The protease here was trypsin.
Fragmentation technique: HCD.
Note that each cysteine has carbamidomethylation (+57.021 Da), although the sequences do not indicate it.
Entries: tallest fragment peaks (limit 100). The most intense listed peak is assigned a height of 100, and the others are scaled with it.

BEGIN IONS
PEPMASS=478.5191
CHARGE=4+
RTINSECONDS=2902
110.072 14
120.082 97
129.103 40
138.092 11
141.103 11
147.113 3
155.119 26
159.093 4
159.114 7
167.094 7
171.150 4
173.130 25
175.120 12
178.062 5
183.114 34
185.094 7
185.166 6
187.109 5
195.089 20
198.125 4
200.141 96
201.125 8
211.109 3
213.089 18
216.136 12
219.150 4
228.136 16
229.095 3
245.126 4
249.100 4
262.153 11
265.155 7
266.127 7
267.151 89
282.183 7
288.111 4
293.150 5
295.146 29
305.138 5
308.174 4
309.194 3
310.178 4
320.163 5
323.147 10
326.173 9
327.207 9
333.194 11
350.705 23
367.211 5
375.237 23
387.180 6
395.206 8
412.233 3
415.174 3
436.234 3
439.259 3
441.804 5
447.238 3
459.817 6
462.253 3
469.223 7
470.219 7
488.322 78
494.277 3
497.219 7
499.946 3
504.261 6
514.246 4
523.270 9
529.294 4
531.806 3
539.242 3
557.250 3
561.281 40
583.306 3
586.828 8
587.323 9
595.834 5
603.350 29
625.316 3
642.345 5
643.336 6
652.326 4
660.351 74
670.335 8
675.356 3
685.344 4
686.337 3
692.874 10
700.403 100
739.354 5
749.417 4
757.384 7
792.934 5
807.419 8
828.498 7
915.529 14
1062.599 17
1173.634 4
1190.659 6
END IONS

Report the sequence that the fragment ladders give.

Given a precursor m/z of 478.5191 and a charge of 4+, the neutral mass equals 1910.047 Da.

y series (read from the C-terminus; start 19.018, water plus a proton):
y1 175.120: +156.102 = R
y2 262.153: +87.033 = S
y3 375.237: +113.084 = L/I
y4 488.322: +113.085 = L/I
y5 603.350: +115.028 = D
y6 700.403: +97.053 = P
y7 828.498: +128.095 = K
y8 915.529: +87.031 = S
y9 1062.599: +147.070 = F
y10 1190.659: +128.060 = Q
Last y ion to whole peptide (MH+): 720.40 = a gap of unknown composition

b series, N-terminal end first, starting from the mass of a proton (1.007):
b2 228.136: +227.129 = possibly A + R, or L/I + N, or Q + V
b3 327.207: +99.071 = V

Joining the ladders at b 327.207 and y 1190.659: 394.20 = a gap of unknown composition

These steps get as far as [gap 227.129]V[gap 394.20]QFSKPDLLSR, leaving the gaps open. L is written for L/I.

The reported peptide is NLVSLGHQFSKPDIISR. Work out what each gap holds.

NL accounts for the 227.129 gap (calc. 227.127).
SLGH accounts for the 394.20 gap (calc. 394.196).
The whole peptide comes to 1910.037 Da, against 1910.047 measured.

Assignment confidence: secure
Assignments: 175.12 (y1); 262.15 (y2); 375.24 (y3); 488.32 (y4); 603.35 (y5); 700.40 (y6); 350.71 (y6(2+)); 828.50 (y7); 915.53 (y8); 1062.60 (y9); 531.81 (y9(2+)); 1190.66 (y10); 595.83 (y10(2+)); 692.87 (y12(2+)); 462.25 (y12(3+)); 749.42 (y13(2+)); 499.95 (y13(3+)); 792.93 (y14(2+)); 228.14 (b2); 327.21 (b3); 245.13 (y2-NH3); 1173.63 (y10-NH3); 586.83 (y10-H2O(2+)); 587.32 (y10-NH3(2+)); 211.11 (b2-NH3); 309.19 (b3-H2O); 310.18 (b3-NH3); 200.14 (a2); 159.11 (internal-VS-CO); 167.09 (internal-GH-CO); 173.13 (internal-SL-CO); 183.11 (internal-SL-H2O); 185.09 (internal-PD-CO); 187.11 (internal-VS); 195.09 (internal-GH); 198.13 (internal-SK-H2O); 201.13 (internal-SL); 213.09 (internal-PD); 216.14 (internal-SK); 266.13 (internal-HQ); 308.17 (internal-LGH); 323.15 (internal-GHQ); 326.17 (internal-PDI); 395.21 (internal-SLGH); 436.23 (internal-LGHQ); 439.26 (internal-PDII); 470.22 (internal-GHQF); 110.07 (Imm-H); 120.08 (Imm-F)